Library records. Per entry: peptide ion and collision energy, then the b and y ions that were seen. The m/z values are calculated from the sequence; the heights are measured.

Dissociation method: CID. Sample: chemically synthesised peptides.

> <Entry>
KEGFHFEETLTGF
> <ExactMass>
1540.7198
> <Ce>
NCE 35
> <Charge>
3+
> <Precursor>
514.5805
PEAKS
158.087=1 = b3^2
166.086=15 = y1
223.108=28 = y2
258.145=1 = b2
300.150=1 = b5^2
315.166=1 = b3
324.155=19 = y3
373.685=1 = b6^2
437.239=1 = y4
462.235=1 = b4
538.287=1 = y5
540.753=1 = y9^2
553.251=3 = b9^2
599.294=1 = b5
609.793=40 = b10^2
614.288=1 = y10^2
660.317=100 = b11^2
667.330=2 = y6
688.828=100 = b12^2
707.320=1 = y12^2
746.362=1 = b6
796.372=1 = y7
875.405=1 = b7
943.441=1 = y8
1004.447=1 = b8
1105.495=1 = b9
END

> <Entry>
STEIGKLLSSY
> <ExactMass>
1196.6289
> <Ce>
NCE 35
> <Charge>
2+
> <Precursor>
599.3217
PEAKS
182.081=12 = y1
189.087=4 = b2
269.113=21 = y2
318.130=20 = b3
356.145=42 = y3
365.211=1 = b7^2
384.219=1 = y7^2
421.753=1 = b8^2
431.214=23 = b4
440.761=1 = y8^2
465.269=1 = b9^2
469.229=7 = y4
488.235=5 = b5
505.282=12 = y9^2
508.785=9 = b10^2
555.806=2 = y10^2
582.313=8 = y5
616.330=5 = b6
710.408=9 = y6
729.414=11 = b7
767.430=84 = y7
842.498=100 = b8
880.514=33 = y8
929.530=28 = b9
1009.556=17 = y9
1016.562=16 = b10
1110.604=1 = y10
END

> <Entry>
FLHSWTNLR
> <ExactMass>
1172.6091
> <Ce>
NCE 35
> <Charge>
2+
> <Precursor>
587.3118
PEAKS
175.119=2 = y1
243.129=2 = b4^2
252.150=1 = y4^2
261.160=2 = b2
288.203=2 = y2
336.169=1 = b5^2
345.190=1 = y5^2
398.219=17 = b3
402.246=3 = y3
457.236=100 = y7^2
485.251=6 = b4
500.256=2 = b8^2
503.294=9 = y4
513.778=8 = y8^2
671.330=3 = b5
689.373=15 = y5
772.378=3 = b6
776.405=36 = y6
886.421=2 = b7
913.464=11 = y7
999.505=2 = b8
1026.548=2 = y8
END